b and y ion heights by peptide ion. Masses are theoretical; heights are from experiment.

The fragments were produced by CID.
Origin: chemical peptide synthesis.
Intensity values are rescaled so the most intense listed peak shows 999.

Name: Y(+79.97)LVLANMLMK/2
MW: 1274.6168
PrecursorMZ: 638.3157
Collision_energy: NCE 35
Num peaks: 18
278.153 110 y2
318.664 10 y5++
354.183 10 y6++
357.121 460 b2
391.237 140 y3
456.189 579 b3
460.259 40 y8++
516.801 20 y9++
522.278 150 y4
569.273 400 b4
707.358 849 y6
754.354 120 b6
820.442 999 y7
885.394 140 b7
919.510 440 y8
998.478 170 b8
1032.594 280 y9
1129.519 250 b9

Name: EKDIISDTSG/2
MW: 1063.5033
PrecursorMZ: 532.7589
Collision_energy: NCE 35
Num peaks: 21
163.071 30 y2
258.145 130 b2
264.119 100 y3
300.174 20 b5++
343.690 30 b6++
373.172 110 b3
379.146 120 y4
401.203 80 b7++
451.727 80 b8++
466.178 999 y5
468.238 410 y9++
486.256 370 b4
495.243 190 b9++
579.262 320 y6
599.340 589 b5
686.372 200 b6
692.346 120 y7
801.399 100 b7
807.373 70 y8
902.447 110 b8
935.468 110 y9

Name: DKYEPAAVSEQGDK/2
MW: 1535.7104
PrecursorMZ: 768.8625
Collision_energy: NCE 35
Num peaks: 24
244.129 20 b2
319.161 20 y3
407.193 80 b3
447.220 40 y4
501.249 40 y10++
536.235 210 b4
576.262 20 y5
633.288 30 b5
663.294 200 y6
704.325 50 b6
711.349 230 y13++
762.363 40 y7
775.362 10 b7
833.400 80 y8
874.430 90 b8
904.437 40 y9
961.463 10 b9
1001.490 999 y10
1090.505 30 b10
1130.532 220 y11
1218.564 10 b11
1275.585 10 b12
1293.596 230 y12
1390.612 30 b13

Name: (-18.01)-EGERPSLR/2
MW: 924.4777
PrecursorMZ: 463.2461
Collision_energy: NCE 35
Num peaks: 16
169.061 20 b2
175.119 280 y1
227.606 10 b4++
236.648 50 y4++
288.203 50 y2
298.103 80 b3
314.698 789 y5++
319.648 30 b6++
375.235 50 y3
376.190 20 b7++
379.219 20 y6++
454.204 999 b4
472.288 979 y4
551.257 20 b5
638.289 150 b6
751.373 390 b7

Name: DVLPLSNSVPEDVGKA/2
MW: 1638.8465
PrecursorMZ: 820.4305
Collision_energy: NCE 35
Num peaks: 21
275.171 30 y3
328.187 20 b3
374.240 30 y4
489.267 20 y5
538.324 10 b5
618.309 10 y6
625.356 20 b6
656.841 999 y13++
713.383 170 y14++
715.362 749 y7
739.398 20 b7
762.917 40 y15++
775.907 50 b15++
901.463 30 y9
925.499 340 b9
1015.505 40 y10
1102.537 60 y11
1151.594 10 b11
1266.621 10 b12
1312.674 170 y13
1365.690 70 b13

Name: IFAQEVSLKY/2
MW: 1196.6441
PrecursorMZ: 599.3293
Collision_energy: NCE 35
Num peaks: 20
182.081 100 y1
261.160 310 b2
310.176 230 y2
332.197 90 b3
423.260 90 y3
460.255 80 b4
469.253 40 y8++
508.792 300 b9++
510.292 370 y4
542.787 80 y9++
589.298 180 b5
609.361 130 y5
688.366 529 b6
738.403 190 y6
775.398 80 b7
866.462 180 y7
888.483 589 b8
937.499 999 y8
1016.578 340 b9
1084.567 90 y9

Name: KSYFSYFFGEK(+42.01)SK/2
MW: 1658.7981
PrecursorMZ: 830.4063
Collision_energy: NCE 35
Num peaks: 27
234.145 10 y2
379.198 30 b3
404.250 200 y3
462.219 30 b7++
526.266 120 b4
533.293 80 y4
567.777 20 y9++
590.314 460 y5
613.298 90 b5
713.838 20 b11++
722.843 20 y11++
737.383 579 y6
757.354 30 b12++
766.359 110 y12++
776.361 220 b6
884.451 769 y7
923.430 250 b7
1047.515 589 y8
1070.498 300 b8
1127.520 70 b9
1134.547 999 y9
1256.562 220 b10
1281.615 509 y10
1426.668 240 b11
1444.678 410 y11
1513.700 210 b12
1531.710 659 y12

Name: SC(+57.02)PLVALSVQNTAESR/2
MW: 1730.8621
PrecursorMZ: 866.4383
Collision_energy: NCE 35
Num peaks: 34
248.070 20 b2
262.151 100 y2
345.123 60 b3
391.194 100 y3
458.207 150 b4
462.231 120 y4
496.244 30 y9++
552.786 60 y10++
557.275 190 b5
563.278 110 y5
588.304 120 y11++
628.312 230 b6
637.839 60 y12++
677.321 410 y6
694.381 120 y13++
741.396 470 b7
742.907 999 y14++
805.380 539 y7
822.922 270 y15++
828.428 270 b8
904.448 440 y8
927.497 180 b9
991.480 869 y9
1055.555 250 b10
1104.564 420 y10
1169.598 100 b11
1175.601 819 y11
1270.646 50 b12
1274.670 190 y12
1341.683 120 b13
1387.754 50 y13
1470.726 110 b14
1484.807 110 y14
1557.758 50 b15

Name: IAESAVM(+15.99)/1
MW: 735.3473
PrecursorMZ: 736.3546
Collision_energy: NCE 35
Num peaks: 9
265.122 120 y2
314.171 80 b3
336.159 90 y3
401.203 30 b4
423.191 190 y4
472.240 410 b5
552.233 160 y5
571.309 999 b6
623.271 30 y6

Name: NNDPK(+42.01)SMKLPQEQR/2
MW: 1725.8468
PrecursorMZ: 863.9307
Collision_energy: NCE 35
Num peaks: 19
303.178 30 y2
432.220 10 y3
560.279 10 y4
611.278 10 b5
643.848 10 y10++
657.331 400 y5
692.374 999 y11++
698.310 20 b6
749.888 60 y12++
770.416 150 y6
806.909 10 y13++
829.351 50 b7
898.510 70 y7
957.446 20 b8
1029.551 40 y8
1070.530 160 b9
1116.583 70 y9
1383.741 30 y11
1424.684 20 b12

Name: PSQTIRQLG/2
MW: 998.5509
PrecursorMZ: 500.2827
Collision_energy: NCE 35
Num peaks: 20
185.092 93 b2
189.123 35 y2
237.145 12 y4++
313.151 128 b3
317.182 23 y3
342.195 58 b6++
344.211 12 y6++
406.225 500 b7++
408.240 35 y7++
414.198 139 b4
451.756 46 y8++
462.767 999 b8++
473.283 465 y4
527.282 58 b5
586.367 267 y5
683.383 197 b6
687.415 558 y6
811.442 163 b7
815.473 418 y7
902.505 349 y8

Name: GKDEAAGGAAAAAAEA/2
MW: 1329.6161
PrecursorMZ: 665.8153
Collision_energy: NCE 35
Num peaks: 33
219.098 70 y2
290.135 120 y3
301.151 30 b3
343.659 20 b8++
361.172 110 y4
414.696 20 b10++
430.193 60 b4
432.209 130 y5
450.215 30 b11++
485.733 100 b12++
501.230 240 b5
503.246 170 y6
521.252 230 b13++
556.770 260 b14++
572.267 480 b6
574.283 190 y7
621.291 999 b15++
629.289 350 b7
637.305 70 y15++
645.320 100 y8
686.310 120 b8
702.342 90 y9
757.348 320 b9
759.363 270 y10
828.385 310 b10
830.400 200 y11
899.422 370 b11
901.437 80 y12
970.459 490 b12
1030.480 20 y13
1041.496 500 b13
1112.533 679 b14
1145.507 30 y14